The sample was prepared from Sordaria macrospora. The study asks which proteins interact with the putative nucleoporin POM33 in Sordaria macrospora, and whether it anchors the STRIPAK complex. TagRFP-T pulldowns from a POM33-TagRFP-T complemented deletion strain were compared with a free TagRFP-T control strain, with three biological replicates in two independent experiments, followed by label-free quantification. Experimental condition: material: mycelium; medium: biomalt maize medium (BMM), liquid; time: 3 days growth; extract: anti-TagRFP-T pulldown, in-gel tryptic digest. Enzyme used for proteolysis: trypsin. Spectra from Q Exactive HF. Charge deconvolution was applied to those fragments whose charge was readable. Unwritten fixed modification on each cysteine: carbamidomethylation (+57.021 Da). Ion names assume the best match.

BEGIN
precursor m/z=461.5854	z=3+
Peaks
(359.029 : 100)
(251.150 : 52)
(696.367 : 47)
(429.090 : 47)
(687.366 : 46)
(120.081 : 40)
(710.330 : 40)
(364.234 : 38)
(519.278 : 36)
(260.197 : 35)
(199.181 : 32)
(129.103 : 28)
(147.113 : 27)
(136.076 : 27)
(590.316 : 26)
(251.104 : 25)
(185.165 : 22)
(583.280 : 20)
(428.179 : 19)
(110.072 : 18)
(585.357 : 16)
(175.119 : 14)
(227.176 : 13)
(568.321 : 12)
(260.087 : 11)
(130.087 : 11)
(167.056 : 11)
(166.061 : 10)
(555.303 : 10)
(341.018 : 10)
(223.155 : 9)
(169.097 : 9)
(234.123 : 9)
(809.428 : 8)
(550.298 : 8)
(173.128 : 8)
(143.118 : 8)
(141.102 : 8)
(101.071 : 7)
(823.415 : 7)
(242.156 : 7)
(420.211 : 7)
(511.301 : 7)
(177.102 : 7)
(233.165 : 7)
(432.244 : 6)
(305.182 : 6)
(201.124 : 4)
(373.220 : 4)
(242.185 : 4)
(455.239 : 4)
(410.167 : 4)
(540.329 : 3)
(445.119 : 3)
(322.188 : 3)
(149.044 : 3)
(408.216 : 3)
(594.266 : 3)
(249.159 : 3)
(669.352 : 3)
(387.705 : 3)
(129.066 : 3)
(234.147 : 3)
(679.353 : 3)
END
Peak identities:
y1 147.113
y2 260.197
y4 432.244
y5 519.278
y6 590.316
y7 687.366
y8 2+ 408.216
b2 251.150
b3 364.234
b4 511.301
b5 568.321
y1-H2O 129.103
y1-NH3 130.087
y2-H2O 242.185
y7-H2O 669.352
b6-NH3 679.353
a2 223.155
a5 540.329
int SGD 260.087
int PASGD 428.179
int HIFG 455.239
imm. Q 101.071
imm. H 110.072
imm. F 120.081
Match: IHIFGQPASGDLK
Estimated confidence: near certain
Other possibilities: nothing close
Mods: none; Molecular formula: C63H99N17O18; Error: -0.7 ppm; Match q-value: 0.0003; Organism: Sordaria macrospora